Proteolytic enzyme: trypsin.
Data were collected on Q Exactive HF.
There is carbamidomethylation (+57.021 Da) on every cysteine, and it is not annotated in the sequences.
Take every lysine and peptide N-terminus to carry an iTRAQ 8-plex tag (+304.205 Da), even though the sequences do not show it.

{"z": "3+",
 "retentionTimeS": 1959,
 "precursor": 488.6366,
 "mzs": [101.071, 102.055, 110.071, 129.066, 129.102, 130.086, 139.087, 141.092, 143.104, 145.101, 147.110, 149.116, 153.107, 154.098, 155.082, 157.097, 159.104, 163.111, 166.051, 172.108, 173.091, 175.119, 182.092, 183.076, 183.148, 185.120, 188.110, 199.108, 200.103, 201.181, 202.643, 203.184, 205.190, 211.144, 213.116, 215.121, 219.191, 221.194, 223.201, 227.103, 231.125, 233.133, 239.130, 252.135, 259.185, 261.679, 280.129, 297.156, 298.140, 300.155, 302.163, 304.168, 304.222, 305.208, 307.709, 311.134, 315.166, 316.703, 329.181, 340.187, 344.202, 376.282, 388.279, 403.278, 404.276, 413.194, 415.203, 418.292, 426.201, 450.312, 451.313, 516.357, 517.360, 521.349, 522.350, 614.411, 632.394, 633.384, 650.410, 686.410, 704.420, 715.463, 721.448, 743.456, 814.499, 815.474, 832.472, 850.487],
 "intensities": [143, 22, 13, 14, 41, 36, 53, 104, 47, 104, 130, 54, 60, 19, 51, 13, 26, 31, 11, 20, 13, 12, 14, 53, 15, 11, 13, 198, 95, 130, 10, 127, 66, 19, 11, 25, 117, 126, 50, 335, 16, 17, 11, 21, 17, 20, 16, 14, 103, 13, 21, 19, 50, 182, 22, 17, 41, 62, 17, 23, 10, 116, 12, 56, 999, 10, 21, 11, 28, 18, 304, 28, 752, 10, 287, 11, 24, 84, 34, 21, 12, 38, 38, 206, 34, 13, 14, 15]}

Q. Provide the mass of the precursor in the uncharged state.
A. 1462.888 Da, i.e. (m/z − 1.00728) × 3.

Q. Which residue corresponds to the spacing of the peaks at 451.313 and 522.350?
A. The gap equals 71.037 and corresponds to alanine (A), which has a residue mass of 71.037.

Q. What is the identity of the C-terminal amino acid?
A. Residue: lysine (K).

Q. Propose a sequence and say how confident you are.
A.
- VLPEAQAK (prob. 0.99)

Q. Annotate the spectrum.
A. {"b1": 404.276, "b2": 517.360, "internal PE": 227.103, "y1": 451.313, "y2": 522.350, "b4": 743.456, "internal PE-CO": 199.108, "tag ion": 305.208, "imm(Q)": 101.071, "a1": 376.282, "internal PEA": 298.140, "internal AQ": 200.103, "y3-NH3": 633.384, "a4": 715.463, "y4": 721.448, "b5": 814.499, "y3": 650.410, "y3-H2O": 632.394, "internal LPE": 340.187, "imm(E)": 102.055, "internal AQ-CO": 172.108, "y2++": 261.679, "internal LP": 211.144, "internal PEA-H2O": 280.129, "y5": 850.487, "internal LP-CO": 183.148, "y5-H2O": 832.472, "y4-NH3": 704.420, "b3": 614.411}

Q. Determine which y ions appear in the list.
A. y1, y2, y3, y4 and y5.

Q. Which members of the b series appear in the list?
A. b1, b2, b3, b4 and b5.